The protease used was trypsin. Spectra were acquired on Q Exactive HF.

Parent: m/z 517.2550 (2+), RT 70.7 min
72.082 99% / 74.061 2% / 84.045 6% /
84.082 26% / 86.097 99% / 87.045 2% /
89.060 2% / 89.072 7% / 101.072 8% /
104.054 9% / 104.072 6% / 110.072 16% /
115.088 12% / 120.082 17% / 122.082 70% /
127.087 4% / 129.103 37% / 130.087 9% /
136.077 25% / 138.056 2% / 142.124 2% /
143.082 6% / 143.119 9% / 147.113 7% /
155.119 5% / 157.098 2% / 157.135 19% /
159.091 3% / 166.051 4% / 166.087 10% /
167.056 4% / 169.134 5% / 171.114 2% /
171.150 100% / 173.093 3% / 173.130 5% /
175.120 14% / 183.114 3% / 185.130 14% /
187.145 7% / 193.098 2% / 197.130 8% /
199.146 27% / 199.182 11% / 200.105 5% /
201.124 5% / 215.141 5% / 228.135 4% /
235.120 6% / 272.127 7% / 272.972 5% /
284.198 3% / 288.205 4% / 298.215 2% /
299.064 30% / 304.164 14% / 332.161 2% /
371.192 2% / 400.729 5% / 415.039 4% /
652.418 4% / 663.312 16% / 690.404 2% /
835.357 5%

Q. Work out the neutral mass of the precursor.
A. 1032.495 Da [(m/z − 1.00728) × 2].

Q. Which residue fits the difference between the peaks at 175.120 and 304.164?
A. The spacing of 129.044 matches glutamate (E), whose residue mass is 129.043.

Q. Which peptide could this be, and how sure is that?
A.
#1 VVGDPFDER - secure

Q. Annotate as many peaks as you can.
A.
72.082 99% [Imm-V] / 74.061 2% [none] / 84.045 6% [Imm-E-H2O] /
84.082 26% [none] / 86.097 99% [none] / 87.045 2% [none] /
89.060 2% [none] / 89.072 7% [none] / 101.072 8% [none] /
104.054 9% [none] / 104.072 6% [none] / 110.072 16% [none] /
115.088 12% [none] / 120.082 17% [Imm-F] / 122.082 70% [none] /
127.087 4% [none] / 129.103 37% [none] / 130.087 9% [none] /
136.077 25% [none] / 138.056 2% [none] / 142.124 2% [none] /
143.082 6% [none] / 143.119 9% [none] / 147.113 7% [none] /
155.119 5% [none] / 157.098 2% [none] / 157.135 19% [none] /
159.091 3% [none] / 166.051 4% [none] / 166.087 10% [none] /
167.056 4% [none] / 169.134 5% [none] / 171.114 2% [none] /
171.150 100% [a2+] / 173.093 3% [none] / 173.130 5% [none] /
175.120 14% [y1+] / 183.114 3% [none] / 185.130 14% [none] /
187.145 7% [none] / 193.098 2% [none] / 197.130 8% [none] /
199.146 27% [b2+] / 199.182 11% [none] / 200.105 5% [none] /
201.124 5% [none] / 215.141 5% [none] / 228.135 4% [none] /
235.120 6% [none] / 272.127 7% [internal VGD] / 272.972 5% [none] /
284.198 3% [none] / 288.205 4% [none] / 298.215 2% [none] /
299.064 30% [none] / 304.164 14% [y2+] / 332.161 2% [y5++] /
371.192 2% [b4+] / 400.729 5% [none] / 415.039 4% [none] /
652.418 4% [none] / 663.312 16% [y5+] / 690.404 2% [none] /
835.357 5% [y7+]

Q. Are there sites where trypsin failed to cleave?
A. Missed cleavages: none.